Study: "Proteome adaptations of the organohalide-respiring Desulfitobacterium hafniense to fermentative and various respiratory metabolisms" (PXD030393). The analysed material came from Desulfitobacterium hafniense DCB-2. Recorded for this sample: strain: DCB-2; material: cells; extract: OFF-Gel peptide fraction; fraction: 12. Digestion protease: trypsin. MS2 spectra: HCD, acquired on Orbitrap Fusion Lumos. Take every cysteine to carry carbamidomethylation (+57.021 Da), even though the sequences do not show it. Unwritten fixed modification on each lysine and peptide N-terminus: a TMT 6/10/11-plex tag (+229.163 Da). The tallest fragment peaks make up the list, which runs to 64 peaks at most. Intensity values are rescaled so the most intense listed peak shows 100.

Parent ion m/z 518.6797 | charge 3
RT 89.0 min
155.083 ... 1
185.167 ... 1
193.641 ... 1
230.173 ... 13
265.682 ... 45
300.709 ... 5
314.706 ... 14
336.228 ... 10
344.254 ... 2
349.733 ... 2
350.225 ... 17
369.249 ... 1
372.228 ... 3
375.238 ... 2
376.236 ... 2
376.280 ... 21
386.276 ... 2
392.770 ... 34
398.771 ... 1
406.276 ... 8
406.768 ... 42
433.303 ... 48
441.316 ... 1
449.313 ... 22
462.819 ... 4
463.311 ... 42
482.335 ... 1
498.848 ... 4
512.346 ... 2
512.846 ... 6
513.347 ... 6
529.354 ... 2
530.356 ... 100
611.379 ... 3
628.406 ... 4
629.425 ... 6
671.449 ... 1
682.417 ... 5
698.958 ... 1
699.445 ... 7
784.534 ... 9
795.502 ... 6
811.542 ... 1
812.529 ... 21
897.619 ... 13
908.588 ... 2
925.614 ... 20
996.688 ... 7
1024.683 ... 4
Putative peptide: RLEALLVPGK
How sure: 0.99
Modifications: only the fixed ones
Elemental formula: C66[13C]8H130N16[15N]2O17
Mass error: +6.6 ppm
Bond coverage: 8 of 9
Protein match: ATP-dependent protease ATPase subunit HslU (hslU, B8FRG8)
Position in protein: 130-139
Order taken from the database: L2-E3
Identified fragments:
y3	530.356
y2	433.303
y3^2	265.682
b5^2	406.768
b6^2	463.311
b5	812.529
y1	376.280
b6	925.614
b4^2	350.225
b3^2	314.706
a6	897.619
tag ion	230.173
a5	784.534
b4	699.445
a7	996.688
b7^2 isotope	513.347
b7^2	512.846
y4	629.425
b5-NH3	795.502
b4-NH3	682.417
b3	628.406
b7	1024.683
b3-NH3	611.379
b6-NH3	908.588
b1	386.276
y3-H2O	512.346
a4	671.449
b1^2	193.641
b2-NH3	482.335
int(PG)	155.083